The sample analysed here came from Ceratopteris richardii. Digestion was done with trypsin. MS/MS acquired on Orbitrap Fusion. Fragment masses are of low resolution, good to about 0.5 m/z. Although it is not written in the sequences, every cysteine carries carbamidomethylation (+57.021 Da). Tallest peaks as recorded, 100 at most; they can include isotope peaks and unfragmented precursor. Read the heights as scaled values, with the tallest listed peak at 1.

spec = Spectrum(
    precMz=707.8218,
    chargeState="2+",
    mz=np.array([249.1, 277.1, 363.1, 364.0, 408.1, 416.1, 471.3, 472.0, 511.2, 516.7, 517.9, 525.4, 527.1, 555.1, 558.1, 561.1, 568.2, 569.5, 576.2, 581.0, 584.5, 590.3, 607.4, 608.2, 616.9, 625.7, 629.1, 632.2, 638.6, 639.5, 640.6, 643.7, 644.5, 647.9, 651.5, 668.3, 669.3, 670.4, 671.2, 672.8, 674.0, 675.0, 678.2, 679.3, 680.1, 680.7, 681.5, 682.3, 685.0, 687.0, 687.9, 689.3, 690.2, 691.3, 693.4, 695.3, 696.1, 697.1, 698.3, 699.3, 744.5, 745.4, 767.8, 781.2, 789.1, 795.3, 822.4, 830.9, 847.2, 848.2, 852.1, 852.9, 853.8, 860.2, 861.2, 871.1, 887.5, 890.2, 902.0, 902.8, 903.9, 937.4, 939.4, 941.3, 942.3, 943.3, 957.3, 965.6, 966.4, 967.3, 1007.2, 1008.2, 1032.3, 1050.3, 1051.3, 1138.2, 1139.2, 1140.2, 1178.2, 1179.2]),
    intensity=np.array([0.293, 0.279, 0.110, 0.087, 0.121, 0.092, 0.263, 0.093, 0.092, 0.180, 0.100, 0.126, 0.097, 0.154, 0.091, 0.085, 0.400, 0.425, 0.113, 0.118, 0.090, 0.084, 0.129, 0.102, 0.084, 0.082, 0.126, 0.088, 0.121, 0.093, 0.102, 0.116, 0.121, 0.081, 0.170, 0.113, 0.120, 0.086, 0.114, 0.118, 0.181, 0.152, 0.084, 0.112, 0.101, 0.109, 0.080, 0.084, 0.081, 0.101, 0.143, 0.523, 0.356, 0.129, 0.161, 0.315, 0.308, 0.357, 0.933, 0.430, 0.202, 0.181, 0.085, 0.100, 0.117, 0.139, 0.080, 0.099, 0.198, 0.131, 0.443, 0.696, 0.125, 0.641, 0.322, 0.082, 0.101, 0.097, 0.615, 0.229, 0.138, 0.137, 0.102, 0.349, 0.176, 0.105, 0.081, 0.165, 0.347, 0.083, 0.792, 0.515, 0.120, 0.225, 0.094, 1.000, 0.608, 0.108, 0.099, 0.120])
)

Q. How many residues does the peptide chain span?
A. Peptide length = 11 residues.

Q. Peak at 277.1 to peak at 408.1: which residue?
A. gap=131.0; residue=methionine (M); residue mass=131.0

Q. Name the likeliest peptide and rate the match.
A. YLMFYEGSNYK
Estimated probability: 0.99

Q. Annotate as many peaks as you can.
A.
m/z 249.1: a2
m/z 277.1: b2
m/z 408.1: b3
m/z 511.2: y4
m/z 527.1: a4
m/z 555.1: b4
m/z 568.2: y5
m/z 569.5: y9++
m/z 697.1: y6
m/z 698.3: precursor-H2O++
m/z 847.2: b6
m/z 848.2: b6 13C
m/z 860.2: y7
m/z 861.2: y7 13C
m/z 1007.2: y8
m/z 1008.2: y8 13C
m/z 1138.2: y9
m/z 1139.2: y9 13C

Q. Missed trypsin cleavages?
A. No.

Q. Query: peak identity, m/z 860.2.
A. It is y7 at m/z 860.2: the last 7 residues (YEGSNYK), charge 1+.

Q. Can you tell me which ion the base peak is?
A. Ion: y9. m/z: 1138.2. Corresponds to the last 9 residues (MFYEGSNYK), charge 1+.

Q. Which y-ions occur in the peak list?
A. y4, y5, y6, y7, y8 and y9.